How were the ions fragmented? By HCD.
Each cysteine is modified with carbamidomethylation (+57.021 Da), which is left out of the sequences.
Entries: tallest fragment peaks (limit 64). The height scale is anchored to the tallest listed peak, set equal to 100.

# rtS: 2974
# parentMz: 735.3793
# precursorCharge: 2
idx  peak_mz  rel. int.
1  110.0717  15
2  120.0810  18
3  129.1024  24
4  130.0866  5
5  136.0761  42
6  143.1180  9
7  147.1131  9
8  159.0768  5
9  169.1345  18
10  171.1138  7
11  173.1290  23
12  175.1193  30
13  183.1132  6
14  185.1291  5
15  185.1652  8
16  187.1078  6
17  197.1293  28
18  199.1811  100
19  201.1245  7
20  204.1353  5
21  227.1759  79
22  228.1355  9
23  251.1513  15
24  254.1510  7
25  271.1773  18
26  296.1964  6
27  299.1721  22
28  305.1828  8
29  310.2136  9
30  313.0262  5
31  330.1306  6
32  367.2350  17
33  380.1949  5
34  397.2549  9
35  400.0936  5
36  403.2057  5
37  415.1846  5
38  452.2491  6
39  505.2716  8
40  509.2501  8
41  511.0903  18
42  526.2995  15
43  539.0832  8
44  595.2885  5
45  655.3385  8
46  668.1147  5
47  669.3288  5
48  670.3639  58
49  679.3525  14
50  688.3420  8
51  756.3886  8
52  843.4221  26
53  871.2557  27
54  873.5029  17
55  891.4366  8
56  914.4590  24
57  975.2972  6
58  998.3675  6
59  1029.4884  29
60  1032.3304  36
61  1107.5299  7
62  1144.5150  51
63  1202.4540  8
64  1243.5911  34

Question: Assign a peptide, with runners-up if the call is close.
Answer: ILVDDASTEEHLK (prob. 0.99)

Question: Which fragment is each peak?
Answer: 199.18 a2+, 227.18 b2+, 1144.52 y10+, 1243.59 y11+, 1029.49 y9+, 843.42 y7+, 914.46 y8+, 129.10 y1-H2O+, 110.07 imm(H), 526.30 y4+, 397.25 y3+, 147.11 y1+, 756.39 y6+, 655.34 y5+, 330.13 internal-VDD, 130.09 y1-NH3+, 380.19 internal-EHL

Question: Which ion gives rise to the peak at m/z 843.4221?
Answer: At m/z 843.4221: y7+, corresponding to the last 7 residues (STEEHLK), charge 1+.

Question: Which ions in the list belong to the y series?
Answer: y1, y3, y4, y5, y6, y7, y8, y9, y10 and y11.

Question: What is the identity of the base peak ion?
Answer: Ion: a2+. m/z: 199.1811. Corresponds to the first 2 residues (IL), charge 1+, minus CO.